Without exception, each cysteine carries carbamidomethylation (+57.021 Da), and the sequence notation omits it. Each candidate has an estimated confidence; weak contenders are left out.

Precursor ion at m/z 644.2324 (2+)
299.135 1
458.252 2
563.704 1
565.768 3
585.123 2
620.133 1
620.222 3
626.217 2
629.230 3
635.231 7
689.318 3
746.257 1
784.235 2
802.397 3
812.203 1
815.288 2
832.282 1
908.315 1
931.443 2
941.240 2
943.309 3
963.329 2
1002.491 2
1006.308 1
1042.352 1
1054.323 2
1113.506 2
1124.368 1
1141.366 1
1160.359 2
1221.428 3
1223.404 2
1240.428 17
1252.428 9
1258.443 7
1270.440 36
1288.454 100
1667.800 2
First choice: YYESSEELSK, carrying an iron(III) ion in place of three protons (+52.911 Da) at an undetermined site [40%]; alternatively another sequence or form [60%]
Annotated peaks:
299.135 a2
458.252 y4-H2O
635.231 p-H2O 2+
812.203 b6
832.282 y7
941.240 b7
943.309 y8-H2O
1054.323 b8
1141.366 b9

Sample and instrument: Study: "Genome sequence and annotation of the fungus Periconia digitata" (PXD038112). The biological source of the sample is Periconia digitata. Experimental condition: strain: Y3 (CNCM I-4278); material: mycelium. The digesting enzyme was trypsin. Data acquired on timsTOF Pro.